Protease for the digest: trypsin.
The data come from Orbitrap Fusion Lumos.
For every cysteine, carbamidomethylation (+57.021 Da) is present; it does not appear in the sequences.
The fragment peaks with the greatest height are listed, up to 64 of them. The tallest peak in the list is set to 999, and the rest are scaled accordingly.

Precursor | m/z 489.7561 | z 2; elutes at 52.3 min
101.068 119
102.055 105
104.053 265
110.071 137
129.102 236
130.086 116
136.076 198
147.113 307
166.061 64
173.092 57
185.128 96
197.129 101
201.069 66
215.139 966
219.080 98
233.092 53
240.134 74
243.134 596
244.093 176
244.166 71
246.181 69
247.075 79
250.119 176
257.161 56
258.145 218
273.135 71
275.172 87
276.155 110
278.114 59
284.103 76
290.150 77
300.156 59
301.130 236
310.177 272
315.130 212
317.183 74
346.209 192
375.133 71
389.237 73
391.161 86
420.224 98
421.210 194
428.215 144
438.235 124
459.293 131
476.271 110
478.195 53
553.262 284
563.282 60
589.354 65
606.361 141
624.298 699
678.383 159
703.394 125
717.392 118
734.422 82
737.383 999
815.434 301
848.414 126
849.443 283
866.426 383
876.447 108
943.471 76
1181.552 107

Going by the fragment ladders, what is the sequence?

Neutral mass 977.498 Da (precursor m/z 489.7561, 2+).

From the C-terminus, the y series, with water plus one proton (19.018) as its origin:
y1 147.113: +128.095 = K
y2 276.155: +129.042 = E
y3 389.237: +113.082 = L/I
y? 678.383: +289.146 = a gap (residues unknown)
y? 815.434: +137.051 = H
Going from the last y ion to the whole peptide (MH+): 163.07 = Y

Partial sequence: YH[289.146 Da]LEK. Leu and Ile weigh the same, so both are written L.

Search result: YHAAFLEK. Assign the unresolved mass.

AAF weighs 289.143, for the gap of 289.146.
Its calculated mass is 977.497 Da, and the precursor gives 977.498.

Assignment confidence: 0.99
Fragment matches:
mz,ion
102.055,E immonium
110.071,H immonium
129.102,y1-H2O
130.086,y1-NH3
136.076,Y immonium
147.113,y1
258.145,y2-H2O
273.135,a2
276.155,y2
301.130,b2
389.237,y3
678.383,y6
815.434,y7
Apparently also in the isolation window: MDQFLAQK/2 at m/z 490.75, with b2 247.075, y2 275.172, y3 346.209, b3 375.133, y4 459.293, y5 606.361, y6 734.422, y7 849.443